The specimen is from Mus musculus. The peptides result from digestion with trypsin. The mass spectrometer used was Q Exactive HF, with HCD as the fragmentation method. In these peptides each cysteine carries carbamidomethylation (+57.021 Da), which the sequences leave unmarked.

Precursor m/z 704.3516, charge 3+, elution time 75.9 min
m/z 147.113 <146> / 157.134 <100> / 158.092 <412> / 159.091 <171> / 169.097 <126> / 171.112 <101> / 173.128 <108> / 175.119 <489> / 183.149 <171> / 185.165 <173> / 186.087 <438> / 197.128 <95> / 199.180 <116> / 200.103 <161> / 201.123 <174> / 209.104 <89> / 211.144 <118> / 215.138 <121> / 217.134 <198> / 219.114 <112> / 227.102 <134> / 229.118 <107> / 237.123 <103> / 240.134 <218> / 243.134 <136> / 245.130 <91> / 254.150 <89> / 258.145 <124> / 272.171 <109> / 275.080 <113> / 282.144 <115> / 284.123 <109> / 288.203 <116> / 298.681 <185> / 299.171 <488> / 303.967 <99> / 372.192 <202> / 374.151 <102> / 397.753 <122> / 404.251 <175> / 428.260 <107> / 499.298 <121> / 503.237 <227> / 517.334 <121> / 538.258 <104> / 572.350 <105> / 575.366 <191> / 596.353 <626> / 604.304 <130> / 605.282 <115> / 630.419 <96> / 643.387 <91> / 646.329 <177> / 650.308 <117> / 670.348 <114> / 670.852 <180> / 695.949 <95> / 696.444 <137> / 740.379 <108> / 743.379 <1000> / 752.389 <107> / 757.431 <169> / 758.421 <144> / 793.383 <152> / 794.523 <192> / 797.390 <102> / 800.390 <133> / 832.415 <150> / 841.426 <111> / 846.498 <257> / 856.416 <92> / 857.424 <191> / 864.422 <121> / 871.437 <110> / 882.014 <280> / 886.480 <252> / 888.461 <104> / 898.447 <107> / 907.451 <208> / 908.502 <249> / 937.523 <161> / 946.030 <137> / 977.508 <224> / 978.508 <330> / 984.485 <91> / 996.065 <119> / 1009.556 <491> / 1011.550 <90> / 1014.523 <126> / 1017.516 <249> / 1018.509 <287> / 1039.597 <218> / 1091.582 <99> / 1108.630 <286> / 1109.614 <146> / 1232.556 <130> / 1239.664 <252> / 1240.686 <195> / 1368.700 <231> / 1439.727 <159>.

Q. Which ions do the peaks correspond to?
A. 147.113: y1 +K, 404.251: y3 +KE, 517.334: y4 +I, 630.419: y5 +I, 908.502: y7 +YD, 1009.556: y8 +T, 1108.630: y9 +V, 1239.664: y10 +M, 1368.700: y11 +E, 800.390: y13²⁺ +CA, 186.087: b2 +NA, 299.171: b3 +I, 258.145: y2-H2O, 282.144: b3-NH3, 158.092: a2, 374.151: internal VNC

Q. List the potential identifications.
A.
1. NAIVNCAEMVTYDIIKEK, probable

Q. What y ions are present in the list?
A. y1, y3, y4, y5, y7, y8, y9, y10, y11 and y13.

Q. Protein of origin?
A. Putative mitochondrial transporter UCP3 (Ucp3, P56501), residues 185 to 202.

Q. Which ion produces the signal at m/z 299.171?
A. Identity of m/z 299.171: b3 - the first 3 residues (NAI), charge 1+.

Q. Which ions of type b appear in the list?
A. b2 and b3.